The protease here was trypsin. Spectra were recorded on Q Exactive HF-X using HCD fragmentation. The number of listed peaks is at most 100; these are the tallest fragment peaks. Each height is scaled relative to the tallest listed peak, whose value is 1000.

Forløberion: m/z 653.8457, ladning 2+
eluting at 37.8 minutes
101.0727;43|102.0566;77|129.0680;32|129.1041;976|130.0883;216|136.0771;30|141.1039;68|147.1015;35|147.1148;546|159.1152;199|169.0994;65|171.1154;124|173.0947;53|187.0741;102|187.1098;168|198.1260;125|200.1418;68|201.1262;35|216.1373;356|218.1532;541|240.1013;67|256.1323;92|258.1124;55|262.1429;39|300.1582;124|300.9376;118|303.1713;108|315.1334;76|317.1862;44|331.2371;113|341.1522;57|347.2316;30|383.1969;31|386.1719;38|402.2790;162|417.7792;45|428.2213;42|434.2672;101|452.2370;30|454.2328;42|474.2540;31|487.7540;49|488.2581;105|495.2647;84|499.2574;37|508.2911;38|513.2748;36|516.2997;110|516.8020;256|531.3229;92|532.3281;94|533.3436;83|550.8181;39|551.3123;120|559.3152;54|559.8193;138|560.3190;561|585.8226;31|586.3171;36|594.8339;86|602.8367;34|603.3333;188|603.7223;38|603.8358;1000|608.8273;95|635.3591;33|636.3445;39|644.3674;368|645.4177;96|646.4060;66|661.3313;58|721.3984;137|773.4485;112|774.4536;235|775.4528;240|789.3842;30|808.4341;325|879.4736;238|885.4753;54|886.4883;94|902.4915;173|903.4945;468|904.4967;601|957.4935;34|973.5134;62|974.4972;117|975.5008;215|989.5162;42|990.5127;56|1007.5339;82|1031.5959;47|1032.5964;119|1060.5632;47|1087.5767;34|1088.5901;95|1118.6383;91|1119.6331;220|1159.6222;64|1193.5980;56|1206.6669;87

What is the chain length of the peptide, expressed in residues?
Number of residues: 13.

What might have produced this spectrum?
LGEQASGMVSTVK
P(correct): 99%

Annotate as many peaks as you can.
y1 = 147.1148 | y3 = 347.2316 | y4 = 434.2672 | y7 = 721.3984 | y8 = 808.4341 | y9 = 879.4736 | y10 = 1007.5339 | y12 = 1193.5980 | b2 = 171.1154 | b3 = 300.1582 | b4 = 428.2213 | b5 = 499.2574 | y1-H2O = 129.1041 | y1-NH3 = 130.0883 | y10-H2O = 989.5162 | y10-NH3 = 990.5127 | y10-H2O++ = 495.2647 | immonium Q = 101.0727 | immonium E = 102.0566
Probably co-isolated: VSSKEEIEALAK (2+, m/z 652.37): b2 = 187.1098 | y2 = 218.1532 | y3 = 331.2371 | y4 = 402.2790 | y5 = 531.3229 | y7 = 773.4485 | y8 = 902.4915